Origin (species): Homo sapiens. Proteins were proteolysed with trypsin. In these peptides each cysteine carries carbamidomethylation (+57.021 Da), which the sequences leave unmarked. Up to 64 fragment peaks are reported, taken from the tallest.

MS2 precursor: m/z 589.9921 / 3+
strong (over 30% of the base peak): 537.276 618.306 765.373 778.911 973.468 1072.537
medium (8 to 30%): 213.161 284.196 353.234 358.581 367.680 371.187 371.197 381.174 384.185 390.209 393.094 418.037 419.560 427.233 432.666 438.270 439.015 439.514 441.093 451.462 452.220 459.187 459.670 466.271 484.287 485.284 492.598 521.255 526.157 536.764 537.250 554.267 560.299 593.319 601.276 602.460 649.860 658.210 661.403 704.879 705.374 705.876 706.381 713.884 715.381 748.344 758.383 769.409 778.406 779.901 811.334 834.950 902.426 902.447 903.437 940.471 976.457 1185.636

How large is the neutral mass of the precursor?
1766.954 Da, i.e. (m/z − 1.00728) × 3.

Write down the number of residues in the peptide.
Its length is 15 residues.

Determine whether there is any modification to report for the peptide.
Modifications to report: none.

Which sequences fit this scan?
VLEQLIVAHFPMQSR
Confidence: 99%

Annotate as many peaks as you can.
{"390.21": "y3", "521.26": "y4", "618.31": "y5", "765.37": "y6", "902.43": "y7", "973.47": "y8", "1072.54": "y9", "536.76": "y9(2+)", "1185.64": "y10", "593.32": "y10(2+)", "649.86": "y11(2+)", "713.88": "y12(2+)", "778.41": "y13(2+)", "834.95": "y14(2+)", "213.16": "b2", "601.28": "y5-NH3", "748.34": "y6-NH3", "704.88": "y12-H2O(2+)", "705.37": "y12-NH3(2+)", "769.41": "y13-H2O(2+)", "284.20": "int IVA", "705.88": "y12-NH3(2+) isotope", "706.38": "y12-NH3(2+) 2nd isotope", "903.44": "y7 isotope"}

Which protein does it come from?
DNA-dependent protein kinase catalytic subunit (PRKDC, P78527), residues 1713 to 1727.

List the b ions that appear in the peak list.
b2.

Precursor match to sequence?
The calculated m/z is 589.9907, so the error is +2.4 ppm.

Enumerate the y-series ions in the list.
y3, y4, y5, y6, y7, y8, y9, y10, y11, y12, y13 and y14.